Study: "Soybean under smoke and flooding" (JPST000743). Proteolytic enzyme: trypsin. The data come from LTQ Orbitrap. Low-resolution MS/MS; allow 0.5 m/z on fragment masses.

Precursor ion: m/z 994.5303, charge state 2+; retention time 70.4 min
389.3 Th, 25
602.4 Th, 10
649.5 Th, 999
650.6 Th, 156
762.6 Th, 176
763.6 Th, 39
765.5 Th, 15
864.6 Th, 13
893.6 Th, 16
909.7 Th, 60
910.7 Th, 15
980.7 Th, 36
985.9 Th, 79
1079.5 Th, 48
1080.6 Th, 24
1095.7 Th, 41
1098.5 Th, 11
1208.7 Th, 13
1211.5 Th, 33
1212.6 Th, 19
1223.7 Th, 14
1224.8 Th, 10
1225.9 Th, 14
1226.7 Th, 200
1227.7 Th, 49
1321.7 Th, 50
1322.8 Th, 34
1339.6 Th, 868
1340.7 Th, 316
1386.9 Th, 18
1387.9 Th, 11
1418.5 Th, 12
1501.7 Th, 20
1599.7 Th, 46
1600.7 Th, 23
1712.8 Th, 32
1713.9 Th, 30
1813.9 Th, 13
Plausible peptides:
1. LFILDYQDAFIPYLTR (0.99)
Modified residues: none
Theoretical neutral mass: 1987.0455 Da
Error: +0.3 ppm
Intensity explained: 92%
Bond coverage: 10 of 15
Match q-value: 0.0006
Ions assigned:
649.5: y5
1339.6: b11
1340.7: b11 isotope
1226.7: b10
762.6: y6
650.6: y5 isotope
909.7: y7
1321.7: b11-H2O
1227.7: b10 isotope
1079.5: b9
1599.7: b13
1095.7: y9
763.6: y6 isotope
980.7: y8
1712.8: b14
1713.9: b14 isotope
389.3: y3
1080.6: b9 isotope
1600.7: b13 isotope
893.6: b7
910.7: y7 isotope
765.5: b6
1208.7: b10-H2O
1813.9: b15
602.4: b5